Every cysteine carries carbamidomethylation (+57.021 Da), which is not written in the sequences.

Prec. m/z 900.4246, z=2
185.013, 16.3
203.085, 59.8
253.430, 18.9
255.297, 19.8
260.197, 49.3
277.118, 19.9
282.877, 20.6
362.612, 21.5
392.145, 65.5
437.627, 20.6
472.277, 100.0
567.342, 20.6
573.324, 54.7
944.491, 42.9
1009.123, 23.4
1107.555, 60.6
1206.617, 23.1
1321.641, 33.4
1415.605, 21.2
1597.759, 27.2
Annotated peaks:
260.197,y2 +LK
472.277,y4 +PD
573.324,y5 +T
944.491,y8 +EEL
1107.555,y9 +Y
1206.617,y10 +V
1321.641,y11 +D
1597.759,y13 +FE
203.085,b2 +AM
277.118,int(FE)
392.145,int(FED)
Best match: AMFEDVYEELTPDLK (prob. 0.99)
Modified residues: none | Precursor error: +0.6 ppm | Share of listed intensity explained: 75% | Bond coverage: 8 of 14 | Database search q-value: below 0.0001 | Organism: Chaetomium thermophilum | Observed mass: 1798.835 Da

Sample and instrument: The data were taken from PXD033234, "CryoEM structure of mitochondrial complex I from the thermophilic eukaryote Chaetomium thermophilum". Sample organism: Thermochaetoides thermophila. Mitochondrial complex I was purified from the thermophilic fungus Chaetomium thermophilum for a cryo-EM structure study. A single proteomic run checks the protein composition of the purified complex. Sample conditions: material: purified mitochondrial complex I. Protease used: trypsin. Instrument used: Orbitrap Fusion Lumos. Fragmentation used: HCD.